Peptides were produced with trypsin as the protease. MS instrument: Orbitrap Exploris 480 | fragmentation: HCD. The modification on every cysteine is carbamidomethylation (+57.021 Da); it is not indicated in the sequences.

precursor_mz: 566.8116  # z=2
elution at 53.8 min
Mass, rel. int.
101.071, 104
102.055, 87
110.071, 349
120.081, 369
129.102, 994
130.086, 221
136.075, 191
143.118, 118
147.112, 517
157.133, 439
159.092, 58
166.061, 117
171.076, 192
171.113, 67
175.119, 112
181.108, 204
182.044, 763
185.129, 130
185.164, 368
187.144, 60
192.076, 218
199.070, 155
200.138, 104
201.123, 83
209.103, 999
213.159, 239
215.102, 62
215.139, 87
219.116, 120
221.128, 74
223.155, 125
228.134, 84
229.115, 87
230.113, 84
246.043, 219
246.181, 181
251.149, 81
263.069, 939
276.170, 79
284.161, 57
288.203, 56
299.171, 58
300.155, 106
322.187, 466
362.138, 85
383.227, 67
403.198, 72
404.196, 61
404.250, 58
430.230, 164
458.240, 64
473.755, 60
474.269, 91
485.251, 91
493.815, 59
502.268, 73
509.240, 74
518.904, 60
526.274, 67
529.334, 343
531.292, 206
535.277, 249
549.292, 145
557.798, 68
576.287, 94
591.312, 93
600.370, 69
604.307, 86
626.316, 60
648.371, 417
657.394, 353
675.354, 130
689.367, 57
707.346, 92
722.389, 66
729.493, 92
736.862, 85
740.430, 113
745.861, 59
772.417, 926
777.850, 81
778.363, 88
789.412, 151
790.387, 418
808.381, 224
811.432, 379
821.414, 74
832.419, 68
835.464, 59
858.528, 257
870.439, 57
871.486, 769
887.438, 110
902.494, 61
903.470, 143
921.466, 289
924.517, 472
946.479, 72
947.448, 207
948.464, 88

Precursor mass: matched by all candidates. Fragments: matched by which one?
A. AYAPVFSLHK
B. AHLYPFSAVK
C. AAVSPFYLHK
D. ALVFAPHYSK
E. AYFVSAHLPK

Choice B (AHLYPFSAVK). Series b and y, matched ions: 4 for A, 11 for B, 2 for C, 3 for D and 2 for E.

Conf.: 99%
Marked peaks:
m/z 110.071: imm H
m/z 120.081: imm F
m/z 129.102: y1-H2O
m/z 130.086: y1-NH3
m/z 136.075: imm Y
m/z 147.112: y1
m/z 181.108: a2
m/z 209.103: b2
m/z 246.181: y2
m/z 322.187: b3
m/z 403.198: int. PFSA
m/z 404.250: y4
m/z 485.251: b4
m/z 502.268: int. PFSAV
m/z 531.292: y9++
m/z 648.371: y6
m/z 811.432: y7
m/z 887.438: b8
m/z 924.517: y8
Probably co-isolated: DM(+15.99)VDGAPSVVK (2+), giving b2 263.069, b3 362.138, y5 529.334, y6 600.370, y7 657.394, y8 772.417, y9 871.486